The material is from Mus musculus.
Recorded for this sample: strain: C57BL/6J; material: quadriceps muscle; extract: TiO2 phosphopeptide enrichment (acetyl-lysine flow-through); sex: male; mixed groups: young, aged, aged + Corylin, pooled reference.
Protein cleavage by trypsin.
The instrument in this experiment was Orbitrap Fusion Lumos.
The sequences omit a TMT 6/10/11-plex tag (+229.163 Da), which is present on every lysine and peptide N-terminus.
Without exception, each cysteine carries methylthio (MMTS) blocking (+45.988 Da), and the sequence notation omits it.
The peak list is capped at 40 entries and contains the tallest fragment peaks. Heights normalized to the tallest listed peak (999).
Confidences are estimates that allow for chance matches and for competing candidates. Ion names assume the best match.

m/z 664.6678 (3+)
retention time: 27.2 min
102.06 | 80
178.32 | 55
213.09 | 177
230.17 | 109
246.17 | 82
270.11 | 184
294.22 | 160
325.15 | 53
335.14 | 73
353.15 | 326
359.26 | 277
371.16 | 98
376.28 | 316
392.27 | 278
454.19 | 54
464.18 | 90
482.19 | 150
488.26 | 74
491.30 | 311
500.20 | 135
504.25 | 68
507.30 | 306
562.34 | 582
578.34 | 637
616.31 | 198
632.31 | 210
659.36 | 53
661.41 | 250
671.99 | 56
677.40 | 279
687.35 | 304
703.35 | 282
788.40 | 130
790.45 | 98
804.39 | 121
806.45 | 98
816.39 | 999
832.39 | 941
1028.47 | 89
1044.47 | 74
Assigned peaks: 376.28 = y1 +K; 491.30 = y2 +D; 562.34 = y3 +A; 661.41 = y4 +V; 790.45 = y5 +E; 488.26 = b2 +EE; 616.31 = b3 +Q; 687.35 = b4 +A; 816.39 = b5 +E; 1044.47 = b7 +P(ox)D; 659.36 = a4; 788.40 = a5; 102.06 = Imm-E; 230.17 = whole tag
ID: EEQAEP(ox)DGTEVADK (tentative, 60%)